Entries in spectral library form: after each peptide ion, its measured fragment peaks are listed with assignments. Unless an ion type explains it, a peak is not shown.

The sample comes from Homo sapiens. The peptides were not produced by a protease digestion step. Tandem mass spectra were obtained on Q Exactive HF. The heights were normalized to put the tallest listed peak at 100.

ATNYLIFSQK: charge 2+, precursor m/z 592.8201
84.045	28	immonium Q-NH3
84.082	34	immonium K-NH3
86.097	100	immonium L/I
87.056	46	immonium N
120.081	61	immonium F
129.103	75	y1-H2O
136.076	46	immonium Y
145.098	39	a2
173.093	26	b2
216.098	15	internal-TN
250.119	46	internal-NY-CO
269.125	13	b3-H2O
278.114	12	internal-NY
362.205	44	y3
509.272	58	y4
622.359	68	y5
735.440	84	y6
898.507	29	y7
1012.548	19	y8
Chance of being right: 0.99

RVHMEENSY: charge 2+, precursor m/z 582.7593
102.056	6	immonium E
136.076	36	immonium Y
182.082	27	y1
202.083	10	internal-NS
251.104	7	y2-H2O
269.114	21	y2
393.236	29	b3
496.284	6	a4
524.278	24	b4
625.323	7	a5
653.320	50	b5
754.366	12	a6
782.363	69	b6
868.411	7	a7
896.408	100	b7
955.441	6	a8
965.428	34	b8-H2O
966.409	5	b8-NH3
983.433	32	b8
Chance of being right: 0.99

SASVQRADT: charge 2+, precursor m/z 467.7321
72.082	16	immonium V
74.061	14	immonium T
120.066	14	y1
131.082	100	a2
159.077	70	b2
228.098	14	b3-H2O
246.109	15	b3
462.231	15	y4
471.232	11	internal-QRAD
572.279	13	y5-H2O
573.264	11	y5-NH3
590.292	78	y5
689.357	27	y6
776.391	85	y7
Chance of being right: 0.98

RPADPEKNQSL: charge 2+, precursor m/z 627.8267
132.102	2	y1
219.134	1	y2
243.109	4	internal-NQ
325.199	1	b3
329.182	3	y3-H2O
423.199	1	b4-NH3
440.226	35	b4
461.235	1	y4
509.759	1	b9-H2O++
589.331	2	y5
597.301	2	internal-PEKNQ
618.821	4	prec-H2O++
666.321	11	b6
684.337	2	internal-PEKNQS
794.417	9	b7
798.402	3	y7-NH3
815.427	14	y7
890.450	6	b8-H2O
891.437	5	b8-NH3
908.461	9	b8
1019.493	6	b9-NH3
1036.519	11	b9
1098.542	1	y10
1106.527	5	b10-NH3
1123.550	8	b10
1254.645	100	prec
Chance of being right: 0.99